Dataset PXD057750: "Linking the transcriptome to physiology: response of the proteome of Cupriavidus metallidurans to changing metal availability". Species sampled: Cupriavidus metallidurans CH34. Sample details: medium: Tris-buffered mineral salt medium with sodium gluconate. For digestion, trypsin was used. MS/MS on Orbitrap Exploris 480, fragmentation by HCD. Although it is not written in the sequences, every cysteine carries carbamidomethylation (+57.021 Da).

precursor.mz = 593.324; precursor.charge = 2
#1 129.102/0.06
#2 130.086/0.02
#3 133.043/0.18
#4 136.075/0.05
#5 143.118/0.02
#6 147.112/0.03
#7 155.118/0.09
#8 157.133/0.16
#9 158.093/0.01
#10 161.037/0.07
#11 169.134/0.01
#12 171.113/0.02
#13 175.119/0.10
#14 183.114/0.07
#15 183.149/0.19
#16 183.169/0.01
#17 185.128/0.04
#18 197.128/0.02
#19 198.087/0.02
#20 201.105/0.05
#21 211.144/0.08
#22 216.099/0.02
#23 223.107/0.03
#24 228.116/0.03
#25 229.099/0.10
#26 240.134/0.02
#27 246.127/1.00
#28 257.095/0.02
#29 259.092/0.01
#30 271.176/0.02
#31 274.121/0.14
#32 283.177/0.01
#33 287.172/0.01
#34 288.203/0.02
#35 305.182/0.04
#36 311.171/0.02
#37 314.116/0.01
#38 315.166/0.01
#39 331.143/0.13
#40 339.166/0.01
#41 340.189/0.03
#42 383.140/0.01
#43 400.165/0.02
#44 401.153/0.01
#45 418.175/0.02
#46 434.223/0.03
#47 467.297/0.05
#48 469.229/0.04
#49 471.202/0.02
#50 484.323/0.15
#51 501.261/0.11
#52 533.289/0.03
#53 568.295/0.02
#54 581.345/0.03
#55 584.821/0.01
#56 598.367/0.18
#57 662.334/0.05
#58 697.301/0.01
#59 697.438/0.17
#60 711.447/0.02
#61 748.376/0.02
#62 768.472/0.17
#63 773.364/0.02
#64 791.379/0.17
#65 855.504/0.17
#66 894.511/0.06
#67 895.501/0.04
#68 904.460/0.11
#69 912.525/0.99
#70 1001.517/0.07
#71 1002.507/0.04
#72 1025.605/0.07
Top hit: CLGSAVNPVLR
Confidence in the match: 99%
Modified residues: only the fixed ones
Molecular formula: C50H88N16O15S
Share of listed intensity explained: 66%
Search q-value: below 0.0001
Source protein: Isocitrate dehydrogenase [NADP] (icdA, Q1LGX5)
Measured neutral mass: 1184.633 Da
Peak identities: y1 (175.119) | y2 (288.203) | y4 (484.323) | y5 (598.367) | y6 (697.438) | y7 (768.472) | y8 (855.504) | y9 (912.525) | y10 (1025.605) | b2 (274.121) | b3 (331.143) | b4 (418.175) | y1-NH3 (158.093) | y2-NH3 (271.176) | y4-NH3 (467.297) | y5-NH3 (581.345) | y9-H2O (894.511) | y9-NH3 (895.501) | b4-H2O (400.165) | b5-H2O (471.202) | a1 (133.043) | a2 (246.127) | int(LG-CO) (143.118) | int(PV-CO) (169.134) | int(LG) (171.113) | int(PV) (197.128) | int(GSA-H2O) (198.087) | int(GSA) (216.099) | int(VNP) (311.171) | int(GSAV) (315.166)